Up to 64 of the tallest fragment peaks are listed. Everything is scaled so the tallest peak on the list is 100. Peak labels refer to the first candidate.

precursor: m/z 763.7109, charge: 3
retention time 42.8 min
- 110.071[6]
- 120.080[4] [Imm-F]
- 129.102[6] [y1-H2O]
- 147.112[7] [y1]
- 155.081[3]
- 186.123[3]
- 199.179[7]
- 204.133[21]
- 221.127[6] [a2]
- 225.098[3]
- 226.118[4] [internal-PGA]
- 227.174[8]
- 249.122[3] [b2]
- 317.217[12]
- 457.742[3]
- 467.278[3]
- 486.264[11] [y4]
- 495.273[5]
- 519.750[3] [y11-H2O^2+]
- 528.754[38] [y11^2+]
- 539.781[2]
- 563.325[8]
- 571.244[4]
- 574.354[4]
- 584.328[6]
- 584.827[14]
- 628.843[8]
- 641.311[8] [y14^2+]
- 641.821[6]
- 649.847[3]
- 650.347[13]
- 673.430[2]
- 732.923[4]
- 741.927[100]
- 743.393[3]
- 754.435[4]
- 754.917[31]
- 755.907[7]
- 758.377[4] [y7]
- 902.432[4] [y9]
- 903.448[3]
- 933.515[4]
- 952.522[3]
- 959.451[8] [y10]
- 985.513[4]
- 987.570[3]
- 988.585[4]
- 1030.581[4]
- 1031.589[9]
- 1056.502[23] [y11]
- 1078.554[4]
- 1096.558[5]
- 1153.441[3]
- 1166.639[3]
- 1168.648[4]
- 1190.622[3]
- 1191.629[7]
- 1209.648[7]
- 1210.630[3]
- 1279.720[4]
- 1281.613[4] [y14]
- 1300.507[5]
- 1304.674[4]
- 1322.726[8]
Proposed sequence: FTPVASK(+43.01)FSPGAPGGSGSQPNQK, 35%
Precursor neutral mass: 2288.111 Da

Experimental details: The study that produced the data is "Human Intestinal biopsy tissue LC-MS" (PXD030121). Origin (species): Homo sapiens. Experimental condition: material: colon biopsy tissue; clinical group: severe ulcerative colitis; treatment: none (no infliximab history). Proteins were digested with trypsin. The measurements used Orbitrap Exploris 480 as the mass spectrometer and HCD for fragmentation.